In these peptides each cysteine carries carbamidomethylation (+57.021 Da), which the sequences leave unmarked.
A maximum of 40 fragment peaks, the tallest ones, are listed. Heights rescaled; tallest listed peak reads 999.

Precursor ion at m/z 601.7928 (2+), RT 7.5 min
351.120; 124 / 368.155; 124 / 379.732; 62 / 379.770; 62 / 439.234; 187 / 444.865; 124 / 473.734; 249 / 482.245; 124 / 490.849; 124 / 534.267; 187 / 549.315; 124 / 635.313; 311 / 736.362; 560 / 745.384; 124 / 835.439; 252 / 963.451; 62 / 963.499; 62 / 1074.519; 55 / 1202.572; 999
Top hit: [Gln->pyro-Glu]-QQQVTTYSHK
P(correct): 0.99
Not ruled out: none in contention
Chemical formula: C52H79N15O18
Matched intensity: 75%
Backbone bonds with an ion: 5 of 9
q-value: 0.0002
Neutral mass: 1201.571 Da
Peaks accounted for:
  368.16 b3
  473.73 y8-NH3^2
  482.25 y8^2
  534.27 y4
  635.31 y5
  736.36 y6
  835.44 y7
  963.50 y8
  1074.52 y9-NH3
  1202.57 precursor

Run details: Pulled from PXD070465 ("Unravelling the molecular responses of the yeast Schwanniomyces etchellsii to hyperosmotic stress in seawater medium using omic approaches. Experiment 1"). Peptides were produced with trypsin as the protease. Tandem mass spectra were obtained on TripleTOF 6600+.